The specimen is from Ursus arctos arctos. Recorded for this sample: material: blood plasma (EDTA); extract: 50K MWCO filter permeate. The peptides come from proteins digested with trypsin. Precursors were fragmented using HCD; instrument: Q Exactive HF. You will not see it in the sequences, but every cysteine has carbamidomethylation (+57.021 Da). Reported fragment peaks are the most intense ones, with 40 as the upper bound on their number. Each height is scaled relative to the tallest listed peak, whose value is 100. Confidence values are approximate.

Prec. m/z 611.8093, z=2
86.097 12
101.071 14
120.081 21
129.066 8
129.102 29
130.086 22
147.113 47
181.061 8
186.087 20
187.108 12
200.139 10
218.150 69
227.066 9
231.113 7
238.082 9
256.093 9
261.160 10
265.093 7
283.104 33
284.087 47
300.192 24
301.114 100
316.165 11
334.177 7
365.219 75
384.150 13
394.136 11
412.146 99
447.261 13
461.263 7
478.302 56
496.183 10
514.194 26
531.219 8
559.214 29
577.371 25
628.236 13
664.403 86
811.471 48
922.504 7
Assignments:
147.113 → y1 +K
218.150 → y2 +A
365.219 → y3 +F
478.302 → y4 +L
577.371 → y5 +V
664.403 → y6 +S
811.471 → y7 +F
227.066 → b2 +(-17.03)-QD
284.087 → b3 +G
412.146 → b4 +Q
559.214 → b5 +F
129.102 → y1-H2O
130.086 → y1-NH3
200.139 → y2-H2O
922.504 → y8-NH3
461.263 → y8-H2O^2
394.136 → b4-H2O
628.236 → b6-H2O
256.093 → a3
384.150 → a4
531.219 → a5
186.087 → int(GQ)
187.108 → int(SV)
261.160 → int(LF)
300.192 → int(SVL)
301.114 → int(DGQ)
316.165 → int(FSV-H2O)
334.177 → int(FSV)
447.261 → int(FSVL)
86.097 → imm(L/I)
101.071 → imm(Q)
120.081 → imm(F)
Possible identities:
  (-17.03)-QDGQFSVLFAK (0.99)
Mods: cyclisation to pyroglutamate on the N-terminus
Elemental formula: C57H83N13O17
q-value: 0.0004
Neutral mass: 1221.604 Da